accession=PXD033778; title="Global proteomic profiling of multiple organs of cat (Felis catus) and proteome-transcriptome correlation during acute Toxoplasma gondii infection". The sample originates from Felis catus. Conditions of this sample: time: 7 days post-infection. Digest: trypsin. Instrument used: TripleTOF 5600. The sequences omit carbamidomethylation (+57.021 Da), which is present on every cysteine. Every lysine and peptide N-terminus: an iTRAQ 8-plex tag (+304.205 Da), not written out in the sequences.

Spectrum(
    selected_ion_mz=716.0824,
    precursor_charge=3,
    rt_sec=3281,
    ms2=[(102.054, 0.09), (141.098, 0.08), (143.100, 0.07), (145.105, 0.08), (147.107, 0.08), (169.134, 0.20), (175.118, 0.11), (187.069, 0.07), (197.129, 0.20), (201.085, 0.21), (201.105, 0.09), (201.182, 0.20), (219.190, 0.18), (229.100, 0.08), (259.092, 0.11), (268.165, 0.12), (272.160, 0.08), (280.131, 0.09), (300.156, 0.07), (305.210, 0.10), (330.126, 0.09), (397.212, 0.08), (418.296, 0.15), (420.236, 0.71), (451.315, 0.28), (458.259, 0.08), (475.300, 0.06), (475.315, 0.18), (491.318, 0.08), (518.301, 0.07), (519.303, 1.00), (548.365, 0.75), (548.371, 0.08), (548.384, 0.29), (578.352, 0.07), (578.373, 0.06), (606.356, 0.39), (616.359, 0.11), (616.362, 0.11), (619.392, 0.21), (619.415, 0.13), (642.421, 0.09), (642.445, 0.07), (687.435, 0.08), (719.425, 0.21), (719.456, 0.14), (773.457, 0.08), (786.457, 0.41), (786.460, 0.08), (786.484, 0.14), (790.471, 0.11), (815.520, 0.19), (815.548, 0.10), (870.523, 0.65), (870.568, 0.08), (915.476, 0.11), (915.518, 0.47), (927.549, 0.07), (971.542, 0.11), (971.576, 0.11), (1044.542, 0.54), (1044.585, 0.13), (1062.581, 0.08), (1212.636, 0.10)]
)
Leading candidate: LGMIAGGTGITPMLQLIR
Estimated confidence: 99%
Modifications: only the fixed ones
Mass error: -3.1 ppm
Backbone bonds with an ion: 11 of 17
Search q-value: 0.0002
Measured neutral mass: 2145.225 Da
Residues whose order the peaks leave open: G6-G9, L14-I17
Identified fragments:
870.52	y7
606.36	b3
475.32	b2
418.30	b1
719.46	b4
1044.59	b9-H2O
790.47	b5
175.12	y1
971.58	y8
305.21	intact tag
642.42	y5
773.46	y6
1062.58	b9
578.37	a3